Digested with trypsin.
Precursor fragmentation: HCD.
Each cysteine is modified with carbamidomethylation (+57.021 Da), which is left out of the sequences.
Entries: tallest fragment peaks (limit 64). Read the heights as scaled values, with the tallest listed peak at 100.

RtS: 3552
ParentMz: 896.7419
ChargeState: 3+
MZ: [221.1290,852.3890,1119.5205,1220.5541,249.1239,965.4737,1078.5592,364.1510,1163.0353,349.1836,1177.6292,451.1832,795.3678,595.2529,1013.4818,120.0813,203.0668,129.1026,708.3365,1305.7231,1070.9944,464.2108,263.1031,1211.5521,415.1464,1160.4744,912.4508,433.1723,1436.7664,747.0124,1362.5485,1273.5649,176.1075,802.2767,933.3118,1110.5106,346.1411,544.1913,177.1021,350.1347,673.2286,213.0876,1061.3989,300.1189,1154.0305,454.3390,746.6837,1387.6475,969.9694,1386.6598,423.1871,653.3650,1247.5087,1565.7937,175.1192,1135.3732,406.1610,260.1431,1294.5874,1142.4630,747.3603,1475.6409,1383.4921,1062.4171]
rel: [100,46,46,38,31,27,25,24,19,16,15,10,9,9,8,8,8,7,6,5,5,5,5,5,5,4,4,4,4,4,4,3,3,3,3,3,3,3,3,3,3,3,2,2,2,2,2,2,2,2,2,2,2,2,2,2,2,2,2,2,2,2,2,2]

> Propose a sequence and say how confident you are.
1. TFDSPDSDEEEMKVLLGSLMDSSR: confident

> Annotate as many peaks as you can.
120.0813 -> Imm-F, 175.1192 -> y1, 203.0668 -> internal-DS, 213.0876 -> internal-PD, 221.1290 -> a2, 249.1239 -> b2, 260.1431 -> internal-MK, 263.1031 -> internal-FD, 300.1189 -> internal-DSP, 346.1411 -> b3-H2O, 349.1836 -> y3, 350.1347 -> internal-FDS, 364.1510 -> b3, 415.1464 -> internal-DSPD, 423.1871 -> a4, 433.1723 -> b4-H2O, 451.1832 -> b4, 454.3390 -> internal-KVLL, 464.2108 -> y4, 544.1913 -> internal-PDSDE, 595.2529 -> y5, 653.3650 -> y12^2, 673.2286 -> internal-PDSDEE, 708.3365 -> y6, 795.3678 -> y7, 852.3890 -> y8, 912.4508 -> y16^2, 965.4737 -> y9, 969.9694 -> y17^2, 1013.4818 -> y18^2, 1070.9944 -> y19^2, 1078.5592 -> y10, 1110.5106 -> y20-H2O^2, 1119.5205 -> y20^2, 1154.0305 -> y21-H2O^2, 1163.0353 -> y21^2, 1177.6292 -> y11, 1211.5521 -> y22-H2O^2, 1220.5541 -> y22^2, 1305.7231 -> y12, 1383.4921 -> b12, 1436.7664 -> y13, 1565.7937 -> y14

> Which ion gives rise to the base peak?
Peak m/z 221.1290 -> a2: the first 2 residues (TF), charge 1+, minus CO.

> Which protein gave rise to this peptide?
Uncharacterized protein C19orf44 (C19orf44, Q9H6X5), residues 207 to 230.